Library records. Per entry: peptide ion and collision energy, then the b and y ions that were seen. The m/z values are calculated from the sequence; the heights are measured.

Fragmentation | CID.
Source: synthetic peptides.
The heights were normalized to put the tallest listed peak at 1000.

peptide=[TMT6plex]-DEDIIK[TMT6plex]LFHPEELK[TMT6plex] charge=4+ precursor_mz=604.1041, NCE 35
{345.197, 30} (b1+),
{376.276, 250} (y1+),
{376.880, 50} (y7+++),
{414.575, 70} (y8+++),
{422.753, 790} (y5++),
{474.240, 20} (b2+),
{489.360, 250} (y2+),
{491.282, 90} (y6++),
{523.973, 150} (b9+++),
{556.324, 20} (b10+++),
{586.850, 110} (b6++),
{589.267, 180} (b3+),
{609.050, 120} (y11+++),
{618.402, 460} (y3+),
{642.352, 150} (b12+++),
{643.392, 280} (b7++),
{647.392, 20} (y12+++),
{680.047, 40} (b13+++),
{690.406, 30} (y13+++),
{702.351, 130} (b4+),
{716.926, 510} (b8++),
{747.445, 210} (y4+),
{785.456, 1000} (b9++),
{799.987, 20} (y9++),
{815.435, 20} (b5+),
{844.498, 320} (y5+),
{981.557, 40} (y6+),
{1432.845, 10} (b8+)

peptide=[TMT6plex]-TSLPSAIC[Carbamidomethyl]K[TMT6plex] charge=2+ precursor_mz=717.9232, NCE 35
{331.218, 80} (b1+),
{376.276, 70} (y1+),
{418.250, 290} (b2+),
{452.760, 20} (y6++),
{531.334, 460} (b3+),
{536.306, 200} (y2+),
{628.387, 10} (b4+),
{649.390, 100} (y3+),
{720.428, 40} (y4+),
{786.456, 90} (b6+),
{807.460, 60} (y5+),
{899.540, 100} (b7+),
{904.512, 1000} (y6+),
{1017.596, 90} (y7+),
{1059.571, 40} (b8+),
{1104.628, 150} (y8+)

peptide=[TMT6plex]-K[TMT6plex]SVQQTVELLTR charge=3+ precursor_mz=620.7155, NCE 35
{175.119, 13} (y1+),
{276.167, 27} (y2+),
{294.218, 53} (b1++),
{337.734, 213} (b2++),
{387.268, 253} (b3++),
{389.251, 53} (y3+),
{451.297, 493} (b4++),
{502.335, 467} (y4+),
{515.326, 493} (b5++),
{544.309, 80} (y9++),
{565.850, 667} (b6++),
{587.428, 93} (b1+),
{593.843, 80} (y10++),
{631.377, 173} (y5+),
{674.460, 53} (b2+),
{679.906, 1000} (b8++),
{730.446, 227} (y6+),
{736.448, 400} (b9++),
{773.529, 80} (b3+),
{792.990, 200} (b10++),
{831.493, 293} (y7+),
{843.514, 307} (b11++),
{901.587, 67} (b4+),
{959.552, 173} (y8+),
{1029.646, 13} (b5+),
{1087.611, 187} (y9+),
{1186.679, 40} (y10+),
{1273.711, 53} (y11+)

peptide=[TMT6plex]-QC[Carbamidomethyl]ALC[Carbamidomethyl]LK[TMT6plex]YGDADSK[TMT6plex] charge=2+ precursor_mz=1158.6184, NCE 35
{358.229, 12} (b1+),
{376.276, 122} (y1+),
{463.308, 768} (y2+),
{518.259, 73} (b2+),
{578.335, 49} (y3+),
{589.297, 134} (b3+),
{649.372, 622} (y4+),
{666.880, 49} (b7++),
{702.381, 159} (b4+),
{727.916, 49} (y9++),
{748.412, 37} (b8++),
{764.399, 110} (y5+),
{776.923, 24} (b9++),
{807.932, 49} (y10++),
{821.420, 183} (y6+),
{834.436, 634} (b10++),
{862.411, 171} (b5+),
{864.474, 219} (y11++),
{899.992, 146} (y12++),
{927.468, 829} (b12++),
{970.984, 171} (b13++),
{975.495, 159} (b6+),
{980.008, 1000} (y13++),
{984.484, 354} (y7+),
{1332.753, 366} (b7+),
{1341.741, 146} (y8+),
{1454.826, 110} (y9+),
{1495.817, 219} (b8+),
{1552.838, 37} (b9+),
{1614.856, 171} (y10+),
{1667.865, 841} (b10+),
{1727.940, 37} (y11+),
{1738.902, 49} (b11+),
{1853.929, 598} (b12+),
{1940.961, 24} (b13+),
{1959.008, 85} (y13+)

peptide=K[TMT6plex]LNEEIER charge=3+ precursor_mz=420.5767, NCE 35
{175.119, 910} (y1+),
{209.126, 50} (y3++),
{236.178, 40} (b2++),
{273.648, 20} (y4++),
{293.200, 240} (b3++),
{304.162, 570} (y2+),
{338.169, 20} (y5++),
{357.721, 150} (b4++),
{395.190, 170} (y6++),
{417.246, 30} (y3+),
{422.242, 10} (b5++),
{451.733, 50} (y7++),
{471.349, 360} (b2+),
{478.784, 230} (b6++),
{543.306, 310} (b7++),
{546.288, 1000} (y4+),
{585.392, 160} (b3+),
{675.331, 390} (y5+),
{714.435, 40} (b4+),
{789.374, 50} (y6+),
{843.477, 30} (b5+),
{902.458, 20} (y7+)

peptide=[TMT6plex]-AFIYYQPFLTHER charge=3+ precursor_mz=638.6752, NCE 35
{304.162, 20} (y2+),
{328.180, 20} (y5++),
{401.714, 10} (y6++),
{441.220, 100} (y3+),
{448.276, 20} (b2+),
{450.240, 440} (y7++),
{514.270, 10} (y8++),
{542.268, 190} (y4+),
{561.360, 270} (b3+),
{595.801, 60} (y9++),
{655.352, 170} (y5+),
{724.423, 910} (b4+),
{802.421, 110} (y6+),
{805.932, 20} (b11++),
{807.409, 10} (y12++),
{870.453, 70} (b12++),
{887.486, 210} (b5+),
{899.473, 1000} (y7+),
{1015.545, 360} (b6+),
{1027.532, 40} (y8+)

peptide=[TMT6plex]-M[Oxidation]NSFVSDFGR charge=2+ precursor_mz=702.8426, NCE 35
{377.206, 20} (b1+),
{379.209, 1000} (y3+),
{491.249, 10} (b2+),
{494.236, 20} (y4+),
{514.743, 20} (y9++),
{578.281, 20} (b3+),
{581.268, 30} (y5+),
{680.336, 30} (y6+),
{725.349, 40} (b4+),
{824.417, 70} (b5+),
{827.405, 40} (y7+),
{911.449, 20} (b6+),
{914.437, 50} (y8+),
{1026.476, 570} (b7+),
{1028.480, 110} (y9+),
{1173.545, 20} (b8+),
{1230.566, 20} (b9+)

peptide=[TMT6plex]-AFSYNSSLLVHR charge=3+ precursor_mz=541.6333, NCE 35
{175.119, 160} (y1+),
{262.669, 40} (y4++),
{301.207, 30} (b1+),
{312.178, 140} (y2+),
{319.211, 80} (y5++),
{362.727, 70} (y6++),
{411.246, 410} (y3+),
{448.276, 90} (b2+),
{463.264, 60} (y8++),
{524.330, 1000} (y4+),
{535.308, 330} (b3+),
{544.796, 20} (y9++),
{588.312, 30} (y10++),
{637.414, 330} (y5+),
{698.371, 240} (b4+),
{724.446, 300} (y6+),
{811.478, 130} (y7+),
{812.414, 180} (b5+),
{899.446, 40} (b6+),
{925.521, 110} (y8+),
{986.478, 80} (b7+),
{1099.562, 40} (b8+),
{1311.715, 10} (b10+)

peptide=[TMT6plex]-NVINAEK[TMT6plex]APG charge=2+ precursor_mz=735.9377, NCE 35
{344.213, 100} (b1+),
{443.282, 120} (b2+),
{556.366, 100} (b3+),
{601.387, 100} (y4+),
{614.377, 550} (b7++),
{649.895, 1000} (b8++),
{670.409, 80} (b4+),
{698.422, 60} (b9++),
{741.446, 30} (b5+),
{801.467, 50} (y6+),
{870.488, 100} (b6+),
{915.510, 110} (y7+),
{1028.594, 120} (y8+),
{1127.662, 40} (y9+),
{1298.783, 20} (b8+)

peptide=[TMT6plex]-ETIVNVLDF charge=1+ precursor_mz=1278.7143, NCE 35
{359.213, 10} (b1+),
{460.260, 90} (b2+),
{573.345, 230} (b3+),
{672.413, 320} (b4+),
{786.456, 590} (b5+),
{885.524, 750} (b6+),
{998.608, 510} (b7+),
{1113.635, 1000} (b8+)

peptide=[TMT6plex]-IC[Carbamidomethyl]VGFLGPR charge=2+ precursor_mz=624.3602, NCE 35
{272.172, 30} (y2+),
{295.176, 30} (y5++),
{329.193, 100} (y3+),
{343.254, 400} (b1+),
{442.277, 100} (y4+),
{503.285, 290} (b2+),
{589.346, 60} (y5+),
{602.353, 270} (b3+),
{646.367, 370} (y6+),
{659.375, 200} (b4+),
{745.436, 200} (y7+),
{806.443, 550} (b5+),
{905.466, 1000} (y8+),
{919.527, 740} (b6+),
{976.549, 490} (b7+),
{1073.602, 50} (b8+)